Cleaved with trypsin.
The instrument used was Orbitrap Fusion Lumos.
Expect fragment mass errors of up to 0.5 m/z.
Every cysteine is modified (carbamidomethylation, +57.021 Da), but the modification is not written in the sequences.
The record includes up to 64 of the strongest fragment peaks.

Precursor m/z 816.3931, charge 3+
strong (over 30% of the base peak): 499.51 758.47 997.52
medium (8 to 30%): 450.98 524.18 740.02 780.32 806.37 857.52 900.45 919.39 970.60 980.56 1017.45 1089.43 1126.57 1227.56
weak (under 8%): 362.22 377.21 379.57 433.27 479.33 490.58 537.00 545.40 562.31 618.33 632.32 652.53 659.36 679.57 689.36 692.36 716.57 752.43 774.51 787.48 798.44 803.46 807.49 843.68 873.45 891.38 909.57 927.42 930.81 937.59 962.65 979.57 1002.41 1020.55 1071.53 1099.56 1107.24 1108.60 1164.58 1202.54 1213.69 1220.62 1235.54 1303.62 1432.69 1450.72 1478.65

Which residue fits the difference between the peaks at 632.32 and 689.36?
The difference is 57.04, which corresponds to glycine (G), residue mass 57.02.

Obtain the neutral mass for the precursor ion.
The m/z less the proton mass (1.00728), all multiplied by 3, is 2446.157 Da.

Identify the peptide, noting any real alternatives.
1. FSCEPAGGLTSLTEPPNGPGFGVR, confident

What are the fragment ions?
377.21 is b(3)-H2O+, 450.98 is y(9)++, 499.51 is y(10)++, 524.18 is b(4)+, 632.32 is y(6)+, 689.36 is y(7)+, 692.36 is b(6)+, 774.51 is b(15)++, 803.46 is y(8)+, 806.37 is b(8)+, 807.49 is b(8)+ 13C, 891.38 is a(9)+, 900.45 is y(9)+, 919.39 is b(9)+, 962.65 is y(20)++, 979.57 is y(10)-H2O+, 980.56 is y(10)-NH3+, 997.52 is y(10)+, 1002.41 is b(10)-H2O+, 1020.55 is b(10)+, 1089.43 is b(11)-H2O+, 1107.24 is y(22)++, 1108.60 is y(11)-H2O+, 1126.57 is y(11)+, 1202.54 is b(12)-H2O+, 1220.62 is b(12)+, 1227.56 is y(12)+, 1303.62 is b(13)-H2O+, 1450.72 is b(14)+

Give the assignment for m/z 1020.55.
At m/z 1020.55: b(10)+, corresponding to the first 10 residues (FSCEPAGGLT), charge 1+.

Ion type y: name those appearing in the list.
y6, y7, y8, y9, y10, y11, y12, y20 and y22.

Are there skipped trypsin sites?
No, none.

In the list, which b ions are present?
b4, b6, b8, b9, b10, b12, b14 and b15.